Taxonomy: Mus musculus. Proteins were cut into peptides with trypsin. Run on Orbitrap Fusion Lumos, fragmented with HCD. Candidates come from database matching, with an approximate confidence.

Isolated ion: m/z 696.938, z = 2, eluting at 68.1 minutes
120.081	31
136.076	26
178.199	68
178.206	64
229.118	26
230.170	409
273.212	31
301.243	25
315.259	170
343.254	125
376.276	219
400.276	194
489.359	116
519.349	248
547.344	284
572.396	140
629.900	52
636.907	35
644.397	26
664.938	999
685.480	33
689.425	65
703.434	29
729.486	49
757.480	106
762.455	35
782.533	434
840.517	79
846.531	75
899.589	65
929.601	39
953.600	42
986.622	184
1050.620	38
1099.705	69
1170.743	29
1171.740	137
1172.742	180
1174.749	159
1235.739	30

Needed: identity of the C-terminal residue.
K, that is, lysine.

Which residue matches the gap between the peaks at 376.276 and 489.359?
The two peaks differ by 113.083; this matches leucine or isoleucine (L/I), residue mass 113.084.

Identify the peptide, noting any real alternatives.
[TMT6plex]-IGFPLM[Oxidation]IK[TMT6plex]
ID confidence: 99%
Other contenders: nothing close

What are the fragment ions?
Imm-F 120.081; tag ion 230.170; a1 315.259; b1 343.254; y1 376.276; b2 400.276; y2 489.359; a3 519.349; b3 547.344; y3-CH4SO 572.396; b4 644.397; parent-CH4SO 2+ 664.938; y4-CH4SO 685.480; a5 729.486; b5 757.480; y5-CH4SO 782.533; b6-CH4SO 840.517; y5 846.531; y6-CH4SO 929.601; b7-CH4SO 953.600; y7-CH4SO 986.622; y7 1050.620

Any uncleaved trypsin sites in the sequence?
No site was missed.

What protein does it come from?
Acetyl-CoA carboxylase 2 (Acacb, E9Q4Z2), residues 437 to 444.

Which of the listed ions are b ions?
b1, b2, b3, b4 and b5.